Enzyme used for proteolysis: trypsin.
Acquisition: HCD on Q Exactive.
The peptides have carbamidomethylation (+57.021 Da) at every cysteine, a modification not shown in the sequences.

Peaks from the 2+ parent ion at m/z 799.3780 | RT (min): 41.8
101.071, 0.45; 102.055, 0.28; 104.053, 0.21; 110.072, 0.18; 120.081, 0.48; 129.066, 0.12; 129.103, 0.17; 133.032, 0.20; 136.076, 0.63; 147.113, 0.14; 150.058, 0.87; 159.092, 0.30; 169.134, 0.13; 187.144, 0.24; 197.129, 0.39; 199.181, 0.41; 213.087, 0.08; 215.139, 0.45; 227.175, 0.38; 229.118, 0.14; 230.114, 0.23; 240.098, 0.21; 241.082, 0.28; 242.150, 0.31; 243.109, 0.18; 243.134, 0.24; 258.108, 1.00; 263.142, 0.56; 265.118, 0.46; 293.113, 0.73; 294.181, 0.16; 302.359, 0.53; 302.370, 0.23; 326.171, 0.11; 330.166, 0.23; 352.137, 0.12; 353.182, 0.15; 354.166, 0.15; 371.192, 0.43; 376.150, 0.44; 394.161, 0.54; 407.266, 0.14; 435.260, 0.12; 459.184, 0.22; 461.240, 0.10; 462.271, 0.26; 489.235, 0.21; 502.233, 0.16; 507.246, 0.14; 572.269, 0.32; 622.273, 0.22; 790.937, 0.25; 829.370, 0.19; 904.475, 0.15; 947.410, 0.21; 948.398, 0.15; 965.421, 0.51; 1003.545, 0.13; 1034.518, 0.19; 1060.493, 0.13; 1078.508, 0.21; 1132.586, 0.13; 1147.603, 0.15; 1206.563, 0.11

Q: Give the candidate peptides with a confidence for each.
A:
* YETIDTNQIQEIM	99%

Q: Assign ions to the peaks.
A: 101.071 -> Q immonium; 102.055 -> E immonium; 104.053 -> M immonium; 136.076 -> Y immonium; 150.058 -> y(1); 263.142 -> y(2); 265.118 -> a(2); 293.113 -> b(2); 330.166 -> int TID; 353.182 -> int IQE-H2O; 371.192 -> int IQE; 376.150 -> b(3)-H2O; 394.161 -> b(3); 459.184 -> int DTNQ; 489.235 -> b(4)-H2O; 502.233 -> y(4)-H2O; 507.246 -> b(4); 622.273 -> b(5); 947.410 -> b(8)-H2O; 948.398 -> b(8)-NH3; 965.421 -> b(8); 1060.493 -> b(9)-H2O; 1078.508 -> b(9); 1206.563 -> b(10)